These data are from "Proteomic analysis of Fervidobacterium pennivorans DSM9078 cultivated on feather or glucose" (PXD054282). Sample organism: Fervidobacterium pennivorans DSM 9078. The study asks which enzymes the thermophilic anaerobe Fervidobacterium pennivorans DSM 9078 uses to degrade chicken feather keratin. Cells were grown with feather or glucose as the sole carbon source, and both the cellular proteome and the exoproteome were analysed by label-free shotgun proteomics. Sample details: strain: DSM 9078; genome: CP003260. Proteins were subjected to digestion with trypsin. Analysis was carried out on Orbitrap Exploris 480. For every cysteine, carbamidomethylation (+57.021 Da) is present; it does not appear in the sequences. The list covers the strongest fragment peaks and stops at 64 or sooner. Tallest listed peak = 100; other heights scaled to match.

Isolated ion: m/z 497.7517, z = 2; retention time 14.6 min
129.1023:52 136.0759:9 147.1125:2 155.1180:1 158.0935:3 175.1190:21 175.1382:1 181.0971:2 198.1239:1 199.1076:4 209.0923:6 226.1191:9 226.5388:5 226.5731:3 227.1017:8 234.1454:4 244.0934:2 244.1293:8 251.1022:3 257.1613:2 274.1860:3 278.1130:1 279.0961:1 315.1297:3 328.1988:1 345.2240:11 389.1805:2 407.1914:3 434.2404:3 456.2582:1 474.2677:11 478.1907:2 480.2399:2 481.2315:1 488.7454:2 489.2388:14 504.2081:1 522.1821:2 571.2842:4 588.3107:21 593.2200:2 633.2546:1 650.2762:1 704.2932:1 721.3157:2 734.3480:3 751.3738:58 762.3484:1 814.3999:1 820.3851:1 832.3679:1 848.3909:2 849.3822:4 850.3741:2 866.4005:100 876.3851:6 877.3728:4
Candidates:
1. KDYNEAVR [99%]
Modified residues: none | Formula: C42H67N13O15 | Error: +0.9 ppm | Backbone bonds with an ion: 7 of 7 | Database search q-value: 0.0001 | Protein: LemA family protein (Ferpe_1970, H9UES5) | Protein's organism: Fervidobacterium pennivorans | Order not shown by the fragments: none
Fragment annotation: [(136.0759, "Y immonium"), (158.0935, "y1-NH3"), (175.1190, "y1"), (226.1191, "b2-H2O"), (227.1017, "b2-NH3"), (244.0934, "internal NE"), (244.1293, "b2"), (251.1022, "internal DY-CO"), (257.1613, "y2-NH3"), (274.1860, "y2"), (278.1130, "internal YN"), (279.0961, "internal DY"), (315.1297, "internal NEA"), (328.1988, "y3-NH3"), (345.2240, "y3"), (389.1805, "b3-H2O"), (407.1914, "b3"), (456.2582, "y4-H2O"), (474.2677, "y4"), (478.1907, "internal YNEA"), (488.7454, "precursor-H2O++"), (489.2388, "precursor-NH3++"), (504.2081, "b4-NH3"), (522.1821, "internal DYNE"), (571.2842, "y5-NH3"), (588.3107, "y5"), (633.2546, "b5-NH3"), (650.2762, "b5"), (704.2932, "b6-NH3"), (721.3157, "b6"), (734.3480, "y6-NH3"), (751.3738, "y6"), (820.3851, "b7"), (848.3909, "y7-H2O"), (849.3822, "y7-NH3"), (866.4005, "y7")]